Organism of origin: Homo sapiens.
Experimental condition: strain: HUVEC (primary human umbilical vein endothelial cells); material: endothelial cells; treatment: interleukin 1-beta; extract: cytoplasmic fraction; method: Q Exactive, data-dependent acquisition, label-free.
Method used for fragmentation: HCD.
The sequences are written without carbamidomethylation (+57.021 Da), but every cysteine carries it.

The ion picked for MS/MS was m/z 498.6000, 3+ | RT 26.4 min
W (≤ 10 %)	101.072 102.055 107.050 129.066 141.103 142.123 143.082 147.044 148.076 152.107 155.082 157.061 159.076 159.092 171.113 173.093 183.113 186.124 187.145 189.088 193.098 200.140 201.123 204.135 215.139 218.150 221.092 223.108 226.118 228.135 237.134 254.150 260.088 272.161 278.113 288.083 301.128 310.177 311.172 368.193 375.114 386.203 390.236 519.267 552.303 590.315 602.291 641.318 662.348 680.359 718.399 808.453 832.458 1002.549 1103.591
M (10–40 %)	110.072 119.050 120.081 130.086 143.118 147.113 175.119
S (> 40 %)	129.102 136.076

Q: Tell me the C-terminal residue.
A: Lysine, i.e. K.

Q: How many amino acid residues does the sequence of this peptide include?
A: A total of 15 residues.

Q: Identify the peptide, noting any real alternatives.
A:
1. YGGLTGLNKAETAAK, 0.90

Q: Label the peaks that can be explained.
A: {"imm Y": 136.076, "y1-H2O": 129.102, "y1": 147.113, "y1-NH3": 130.086, "int. GL-CO": 143.118, "b2": 221.092, "y2": 218.150, "y6": 590.315, "int. LT-CO": 187.145, "b3": 278.113, "a2": 193.098, "imm E": 102.055, "y8": 832.458, "int. GL": 171.113, "y10": 1002.549, "y4": 390.236, "int. LN": 228.135, "y2-NH3": 201.123, "y7": 718.399, "y11^2": 552.303, "y11": 1103.591, "int. LT": 215.139, "int. TA": 173.093, "int. TA-H2O": 155.082, "y3-NH3": 272.161, "b7": 662.348, "y5": 519.267, "int. TG": 159.076, "y2-H2O": 200.140, "int. AA": 143.082, "int. TGLN": 386.203}

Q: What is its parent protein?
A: Phosphoglycerate mutase 2 (PGAM2, P15259), residues 92 to 106 (shared; other genes: 2).

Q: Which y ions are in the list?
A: y1, y2, y4, y5, y6, y7, y8, y10 and y11.

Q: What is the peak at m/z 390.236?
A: Assignment for m/z 390.236: y4, i.e. the last 4 residues (TAAK), charge 1+.